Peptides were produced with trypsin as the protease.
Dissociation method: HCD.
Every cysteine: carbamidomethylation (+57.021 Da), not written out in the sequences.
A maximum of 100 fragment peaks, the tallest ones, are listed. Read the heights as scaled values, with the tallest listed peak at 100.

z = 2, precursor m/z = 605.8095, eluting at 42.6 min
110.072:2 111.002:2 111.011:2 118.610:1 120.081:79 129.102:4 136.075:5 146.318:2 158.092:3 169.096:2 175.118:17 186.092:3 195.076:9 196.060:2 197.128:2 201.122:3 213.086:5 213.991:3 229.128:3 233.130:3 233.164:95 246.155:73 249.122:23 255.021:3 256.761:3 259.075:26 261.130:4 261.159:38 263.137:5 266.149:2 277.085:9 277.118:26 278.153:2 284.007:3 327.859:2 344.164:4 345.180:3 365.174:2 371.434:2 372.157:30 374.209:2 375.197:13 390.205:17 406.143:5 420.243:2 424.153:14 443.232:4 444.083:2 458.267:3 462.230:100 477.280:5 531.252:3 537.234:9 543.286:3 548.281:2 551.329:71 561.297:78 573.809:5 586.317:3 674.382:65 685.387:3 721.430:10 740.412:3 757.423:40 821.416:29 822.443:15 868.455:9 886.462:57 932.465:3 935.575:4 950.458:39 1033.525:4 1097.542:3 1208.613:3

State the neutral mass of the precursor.
Computed: 1209.604 Da. Method: (m/z − 1.00728) × 2.

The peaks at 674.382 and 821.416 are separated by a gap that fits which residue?
Taking the difference yields 147.034, in agreement with methionine (M) with oxidation, residue mass 147.035.

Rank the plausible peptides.
LFEM[Oxidation]LVSEAR
Estimated confidence: almost certain

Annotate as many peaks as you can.
120.08 imm F, 158.09 y1-NH3, 175.12 y1, 229.13 y2-NH3, 233.16 a2, 246.16 y2, 249.12 internal-FE-CO, 259.08 internal-EM[Oxidation]-H2O, 261.16 b2, 277.09 internal-EM[Oxidation], 277.12 internal-FE, 375.20 y3, 390.21 b3, 406.14 internal-FEM[Oxidation]-H2O, 424.15 internal-FEM[Oxidation], 462.23 y4, 537.23 b4, 543.29 y5-H2O, 561.30 y5, 573.81 parent-CH4SO++, 674.38 y6, 685.39 b6-CH4SO, 757.42 y7-CH4SO, 821.42 y7, 886.46 y8-CH4SO, 950.46 y8, 1033.53 y9-CH4SO

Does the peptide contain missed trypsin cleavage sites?
Zero.

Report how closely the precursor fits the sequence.
Compared with the calculated m/z (605.8105), the error amounts to -1.6 ppm.

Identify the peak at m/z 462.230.
m/z 462.230, ion y4, the last 4 residues (SEAR), charge 1+.

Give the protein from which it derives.
FHF complex subunit HOOK-interacting protein 1B (FHIP1B, Q8N612), residues 133 to 142.